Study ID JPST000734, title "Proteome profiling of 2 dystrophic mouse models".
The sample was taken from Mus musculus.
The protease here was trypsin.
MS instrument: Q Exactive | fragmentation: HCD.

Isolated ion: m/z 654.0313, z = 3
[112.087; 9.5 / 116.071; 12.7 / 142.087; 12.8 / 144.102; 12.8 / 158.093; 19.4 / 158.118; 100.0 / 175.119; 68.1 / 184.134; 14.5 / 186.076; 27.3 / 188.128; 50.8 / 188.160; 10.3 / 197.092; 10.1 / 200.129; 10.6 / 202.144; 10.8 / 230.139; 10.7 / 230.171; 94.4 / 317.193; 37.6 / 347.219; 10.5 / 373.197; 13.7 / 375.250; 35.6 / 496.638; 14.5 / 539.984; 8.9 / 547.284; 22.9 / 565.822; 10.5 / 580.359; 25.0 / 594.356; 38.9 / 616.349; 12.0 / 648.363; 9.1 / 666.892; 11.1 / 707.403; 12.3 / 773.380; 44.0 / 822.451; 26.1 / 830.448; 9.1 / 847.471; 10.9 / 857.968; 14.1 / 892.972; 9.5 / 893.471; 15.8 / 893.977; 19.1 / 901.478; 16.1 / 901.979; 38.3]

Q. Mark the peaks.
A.
112.087,Imm-R-NH3
158.093,y1-NH3
175.119,y1
197.092,b2-H2O
230.171,tag ion
317.193,y3
547.284,y5
565.822,y8(2+)
594.356,b6(2+)
616.349,y12(3+)
707.403,b8(2+)
773.380,y7
822.451,b10(2+)
830.448,b5
857.968,b11(2+)

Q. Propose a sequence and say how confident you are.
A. [+42.0106]-ATEEK[+229.1629]K[+229.1629]PETEAAR, 99%